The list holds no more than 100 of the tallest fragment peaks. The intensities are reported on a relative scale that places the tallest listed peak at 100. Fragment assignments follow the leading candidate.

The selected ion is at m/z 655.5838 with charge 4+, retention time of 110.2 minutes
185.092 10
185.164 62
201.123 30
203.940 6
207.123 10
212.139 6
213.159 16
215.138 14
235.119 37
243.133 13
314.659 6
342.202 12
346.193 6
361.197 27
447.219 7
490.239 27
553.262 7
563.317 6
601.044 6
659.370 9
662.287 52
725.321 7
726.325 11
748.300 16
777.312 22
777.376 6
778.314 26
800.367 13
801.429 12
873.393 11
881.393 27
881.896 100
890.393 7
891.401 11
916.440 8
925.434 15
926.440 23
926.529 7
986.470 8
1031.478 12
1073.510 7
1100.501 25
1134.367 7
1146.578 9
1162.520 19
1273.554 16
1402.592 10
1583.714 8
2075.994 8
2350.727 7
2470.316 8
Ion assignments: {"185.164": "a2", "213.159": "b2", "342.202": "b3", "563.317": "y5", "801.429": "y7", "1031.478": "y9", "1162.520": "y10"}
Plausible peptides:
#1 LVELVPHPETAATVMDDTHALMTK [90%]
Elemental formula: C114H187N29O37S2
Calculated monoisotopic mass: 2618.3084 Da
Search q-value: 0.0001
Protein match: Crystallin, lambda 1 (CRYL1, A0A671UE50)
Protein positions: 155-178
Organism: Sparus aurata
Neutral mass: 2618.306 Da
Residues whose order the peaks leave open: L1-V2, L4-V14, T18-H19, A20-K24

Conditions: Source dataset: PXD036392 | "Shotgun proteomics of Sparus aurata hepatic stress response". Sample species: Sparus aurata. Protein digestion was performed with trypsin. Mass spectrometer used: Q Exactive.